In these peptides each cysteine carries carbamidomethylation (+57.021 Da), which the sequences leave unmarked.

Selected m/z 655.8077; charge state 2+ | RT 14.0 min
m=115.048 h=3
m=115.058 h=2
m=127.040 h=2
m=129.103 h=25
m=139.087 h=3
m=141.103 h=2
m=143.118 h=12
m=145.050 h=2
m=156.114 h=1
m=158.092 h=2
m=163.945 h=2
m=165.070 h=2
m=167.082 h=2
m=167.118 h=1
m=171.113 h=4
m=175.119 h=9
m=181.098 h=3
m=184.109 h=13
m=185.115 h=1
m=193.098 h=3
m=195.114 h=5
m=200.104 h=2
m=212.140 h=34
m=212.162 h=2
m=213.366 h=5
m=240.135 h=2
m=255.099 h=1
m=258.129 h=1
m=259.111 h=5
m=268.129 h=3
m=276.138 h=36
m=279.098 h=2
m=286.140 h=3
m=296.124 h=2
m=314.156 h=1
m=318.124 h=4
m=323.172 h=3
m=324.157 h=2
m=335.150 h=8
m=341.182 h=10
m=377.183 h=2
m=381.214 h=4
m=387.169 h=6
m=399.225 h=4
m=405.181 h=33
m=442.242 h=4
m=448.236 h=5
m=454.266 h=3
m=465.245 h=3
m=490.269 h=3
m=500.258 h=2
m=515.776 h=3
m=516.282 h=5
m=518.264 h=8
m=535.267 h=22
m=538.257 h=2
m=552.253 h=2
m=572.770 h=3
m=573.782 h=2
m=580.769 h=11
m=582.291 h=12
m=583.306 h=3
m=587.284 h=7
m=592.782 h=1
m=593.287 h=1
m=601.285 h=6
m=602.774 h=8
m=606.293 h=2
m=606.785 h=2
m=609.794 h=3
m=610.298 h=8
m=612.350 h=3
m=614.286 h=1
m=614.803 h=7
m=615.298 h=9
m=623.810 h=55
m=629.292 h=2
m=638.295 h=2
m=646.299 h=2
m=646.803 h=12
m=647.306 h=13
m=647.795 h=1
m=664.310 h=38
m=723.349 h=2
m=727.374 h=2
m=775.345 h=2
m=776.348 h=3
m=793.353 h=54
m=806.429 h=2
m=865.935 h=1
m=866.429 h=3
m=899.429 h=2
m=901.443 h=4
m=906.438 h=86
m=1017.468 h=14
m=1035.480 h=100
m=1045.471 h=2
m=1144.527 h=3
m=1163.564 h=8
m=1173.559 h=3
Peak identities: y1 = 175.119 | y2 = 335.150 | y3 = 448.236 | y4 = 535.267 | y5 = 664.310 | y6 = 793.353 | y7 = 906.438 | y8 = 1035.480 | y9 = 1163.564 | y9^2 = 582.291 | b2 = 276.138 | b3 = 405.181 | b4 = 518.264 | b5 = 647.306 | b5^2 = 324.157 | b6 = 776.348 | y1-NH3 = 158.092 | y2-NH3 = 318.124 | y5-H2O = 646.299 | y6-H2O = 775.345 | y8-H2O = 1017.468 | y9-NH3^2 = 573.782 | b2-CH4SO = 212.140 | b2-H2O = 258.129 | b2-NH3 = 259.111 | b3-CH4SO = 341.182 | b3-H2O = 387.169 | b4-CH4SO = 454.266 | b4-H2O = 500.258 | b5-CH4SO = 583.306 | b5-H2O = 629.292 | a3 = 377.183 | a4 = 490.269 | precursor-CH4SO^2 = 623.810 | precursor-H2O^2 = 646.803
Leading candidate: M(+15.99)KELEESICR 99%
Molecular formula: C52H91N15O20S2; Calculated monoisotopic mass: 1309.6006 Da; Mass error: +0.2 ppm; Share of listed intensity explained: 71%

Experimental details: Taxon: Danio rerio. The sample: material: gastrointestinal tract. Digestion enzyme: trypsin. Fragment spectra were generated by HCD and measured on Q Exactive HF.